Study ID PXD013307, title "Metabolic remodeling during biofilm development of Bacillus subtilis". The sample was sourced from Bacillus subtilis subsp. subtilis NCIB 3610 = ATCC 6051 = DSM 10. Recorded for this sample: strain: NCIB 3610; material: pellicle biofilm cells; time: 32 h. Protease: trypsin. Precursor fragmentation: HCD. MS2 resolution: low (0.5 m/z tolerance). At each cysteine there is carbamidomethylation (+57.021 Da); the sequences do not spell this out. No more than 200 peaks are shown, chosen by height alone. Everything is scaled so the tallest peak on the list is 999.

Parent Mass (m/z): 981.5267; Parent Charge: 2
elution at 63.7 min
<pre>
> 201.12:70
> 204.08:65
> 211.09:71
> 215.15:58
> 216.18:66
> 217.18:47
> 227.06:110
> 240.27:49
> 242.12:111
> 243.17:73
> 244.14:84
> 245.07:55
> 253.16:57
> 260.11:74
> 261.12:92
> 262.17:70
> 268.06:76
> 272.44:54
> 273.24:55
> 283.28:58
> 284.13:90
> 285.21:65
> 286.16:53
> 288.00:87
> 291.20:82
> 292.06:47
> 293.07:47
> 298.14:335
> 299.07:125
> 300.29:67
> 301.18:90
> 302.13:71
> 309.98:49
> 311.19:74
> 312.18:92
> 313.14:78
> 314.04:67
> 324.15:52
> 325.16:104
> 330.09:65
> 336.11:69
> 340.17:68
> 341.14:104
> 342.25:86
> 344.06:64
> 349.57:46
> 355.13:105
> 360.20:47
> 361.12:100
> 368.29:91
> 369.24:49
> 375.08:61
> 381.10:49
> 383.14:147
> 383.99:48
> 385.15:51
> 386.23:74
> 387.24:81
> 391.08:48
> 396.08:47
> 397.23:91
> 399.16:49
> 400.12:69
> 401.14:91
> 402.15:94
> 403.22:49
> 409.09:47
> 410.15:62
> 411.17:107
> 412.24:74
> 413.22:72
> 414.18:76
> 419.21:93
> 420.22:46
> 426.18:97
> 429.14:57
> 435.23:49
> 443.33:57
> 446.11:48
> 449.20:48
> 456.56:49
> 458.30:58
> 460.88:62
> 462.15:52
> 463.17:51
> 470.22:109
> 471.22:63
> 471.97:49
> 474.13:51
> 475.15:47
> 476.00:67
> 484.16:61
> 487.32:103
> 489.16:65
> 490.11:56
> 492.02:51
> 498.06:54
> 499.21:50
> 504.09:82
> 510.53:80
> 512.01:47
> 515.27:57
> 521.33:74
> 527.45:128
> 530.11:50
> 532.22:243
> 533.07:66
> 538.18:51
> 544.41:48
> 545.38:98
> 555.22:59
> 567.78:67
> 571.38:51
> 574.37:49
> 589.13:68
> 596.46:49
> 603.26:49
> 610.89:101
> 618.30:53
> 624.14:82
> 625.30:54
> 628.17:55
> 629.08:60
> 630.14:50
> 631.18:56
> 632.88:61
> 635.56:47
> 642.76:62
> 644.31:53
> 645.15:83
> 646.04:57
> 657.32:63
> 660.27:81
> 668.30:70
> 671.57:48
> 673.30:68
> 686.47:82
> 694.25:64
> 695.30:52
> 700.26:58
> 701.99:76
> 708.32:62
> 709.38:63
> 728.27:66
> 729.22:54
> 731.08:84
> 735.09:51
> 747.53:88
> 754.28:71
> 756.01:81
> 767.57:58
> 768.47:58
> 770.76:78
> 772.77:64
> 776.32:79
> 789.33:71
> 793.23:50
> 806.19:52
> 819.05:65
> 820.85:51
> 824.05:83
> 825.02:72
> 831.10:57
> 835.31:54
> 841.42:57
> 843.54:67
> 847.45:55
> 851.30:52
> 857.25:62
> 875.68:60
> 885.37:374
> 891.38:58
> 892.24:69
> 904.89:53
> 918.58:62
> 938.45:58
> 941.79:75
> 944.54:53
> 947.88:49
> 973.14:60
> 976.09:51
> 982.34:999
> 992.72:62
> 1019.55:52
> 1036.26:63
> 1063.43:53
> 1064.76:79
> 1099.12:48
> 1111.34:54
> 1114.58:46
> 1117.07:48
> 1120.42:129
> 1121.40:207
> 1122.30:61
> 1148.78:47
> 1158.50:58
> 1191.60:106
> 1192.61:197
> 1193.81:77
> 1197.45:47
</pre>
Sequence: ALILQTMAGATDMLLQSGK
Confidence: secure
Modifications: none
Elemental formula: C84H148N22O27S2
Theoretical neutral mass: 1961.0326 Da
Bonds covered: 11 of 18
Organism: Bacillus subtilis
Neutral mass: 1961.039 Da
Ions assigned: y2 204.08, y3 291.20, b3 298.14, a4 383.14, b4 411.17, y4 419.21, b5-H2O 521.33, y5 532.22, y5 13C 533.07, b7-NH3 754.28, y7 776.32, y8 891.38, y10 1063.43, y11 1120.42, y12 1191.60